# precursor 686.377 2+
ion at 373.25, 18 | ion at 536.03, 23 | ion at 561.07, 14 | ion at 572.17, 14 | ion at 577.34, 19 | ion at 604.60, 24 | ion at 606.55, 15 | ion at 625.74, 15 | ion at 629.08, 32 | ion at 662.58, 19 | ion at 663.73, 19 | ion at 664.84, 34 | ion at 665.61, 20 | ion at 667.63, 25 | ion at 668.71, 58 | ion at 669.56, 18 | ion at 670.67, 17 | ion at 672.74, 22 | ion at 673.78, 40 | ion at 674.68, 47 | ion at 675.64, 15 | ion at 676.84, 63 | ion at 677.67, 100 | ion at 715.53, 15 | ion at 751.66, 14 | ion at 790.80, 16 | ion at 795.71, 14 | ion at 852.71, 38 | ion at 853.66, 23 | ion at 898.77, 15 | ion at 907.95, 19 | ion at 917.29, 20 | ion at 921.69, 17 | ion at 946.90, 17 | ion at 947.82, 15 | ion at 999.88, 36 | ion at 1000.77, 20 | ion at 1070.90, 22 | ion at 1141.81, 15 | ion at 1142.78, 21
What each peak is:
  795.71 y7+
  852.71 y8+ +G
  999.88 y9+ +F
  1070.90 y10+ +A
  536.03 y10++
  629.08 y11++ +W
  373.25 b3+ +DWA
  577.34 b5+ +FG
  677.67 precursor-H2O++
  853.66 y8+ M+1
  1000.77 y9+ M+1
What it could be:
#1 DWAFGVLHTVVK [90%]
Bond coverage: 5 of 11
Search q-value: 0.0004
Order taken from the database: V6-K12

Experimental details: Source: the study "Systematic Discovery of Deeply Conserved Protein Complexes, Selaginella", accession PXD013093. Sampled organism(s): Selaginella moellendorffii. Digestion was done with trypsin. The measurements were made on Orbitrap Fusion Lumos. Fragment masses are of low resolution, good to about 0.5 m/z.